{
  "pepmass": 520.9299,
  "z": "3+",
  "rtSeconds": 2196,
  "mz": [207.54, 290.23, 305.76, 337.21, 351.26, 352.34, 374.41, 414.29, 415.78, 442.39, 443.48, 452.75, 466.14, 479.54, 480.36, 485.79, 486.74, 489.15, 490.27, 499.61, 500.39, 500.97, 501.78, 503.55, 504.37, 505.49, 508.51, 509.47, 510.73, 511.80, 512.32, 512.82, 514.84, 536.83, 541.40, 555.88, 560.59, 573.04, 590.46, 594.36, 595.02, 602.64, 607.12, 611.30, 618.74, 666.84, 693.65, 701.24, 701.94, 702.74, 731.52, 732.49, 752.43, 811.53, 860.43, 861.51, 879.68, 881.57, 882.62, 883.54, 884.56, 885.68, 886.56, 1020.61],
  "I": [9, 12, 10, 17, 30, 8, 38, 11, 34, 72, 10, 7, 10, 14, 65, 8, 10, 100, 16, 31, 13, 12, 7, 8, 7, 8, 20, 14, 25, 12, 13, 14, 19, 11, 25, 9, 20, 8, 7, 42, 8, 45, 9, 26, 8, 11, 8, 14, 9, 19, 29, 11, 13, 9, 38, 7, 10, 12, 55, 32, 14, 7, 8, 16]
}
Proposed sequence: (tmtpro)-HVC(cam)EELDAQR
How sure: secure
Mods: a TMTpro tag on the N-terminus and carbamidomethylation on C3 | Chemical formula: C58[13C]7H106N18[15N]2O22S | Calculated monoisotopic mass: 1559.7687 Da | Precursor error: -0.5 ppm | Explained intensity: 52% | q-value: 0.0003 | Protein match: Golgin subfamily A member 4 (Golga4, Q91VW5) | Species: Mus musculus | Measured neutral mass: 1559.768 Da | Order not shown by the fragments: A8-R10
Annotated peaks:
* 351.26 = b3²⁺
* 374.41 = y3
* 415.78 = b4²⁺
* 442.39 = b1
* 443.48 = b1+i
* 480.36 = b5²⁺
* 489.15 = y4
* 490.27 = y4+i
* 510.73 = y8²⁺
* 536.83 = b6²⁺
* 541.40 = b2
* 560.59 = y9²⁺
* 594.36 = b7²⁺
* 602.64 = y5
* 731.52 = y6
* 732.49 = y6+i
* 860.43 = y7
* 861.51 = y7+i
* 1020.61 = y8

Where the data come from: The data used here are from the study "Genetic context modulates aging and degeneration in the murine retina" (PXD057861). Source species: Mus musculus. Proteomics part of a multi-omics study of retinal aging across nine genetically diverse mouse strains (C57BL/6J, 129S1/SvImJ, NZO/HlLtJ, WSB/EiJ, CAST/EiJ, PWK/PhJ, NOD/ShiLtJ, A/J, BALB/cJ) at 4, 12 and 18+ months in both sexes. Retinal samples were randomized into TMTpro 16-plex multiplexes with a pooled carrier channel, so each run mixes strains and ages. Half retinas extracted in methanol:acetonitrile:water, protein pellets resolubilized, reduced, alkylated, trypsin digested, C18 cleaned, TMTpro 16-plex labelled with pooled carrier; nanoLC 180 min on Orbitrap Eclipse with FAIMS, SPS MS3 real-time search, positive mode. Sample conditions: material: retina; mixed conditions: nine mouse strains at 4, 12 and 18 months, both sexes, plus pooled carrier channel. Enzyme used for proteolysis: trypsin. MS2 spectra: CID, acquired on Orbitrap Eclipse. Fragments were measured at unit resolution, so match them within 0.5 m/z.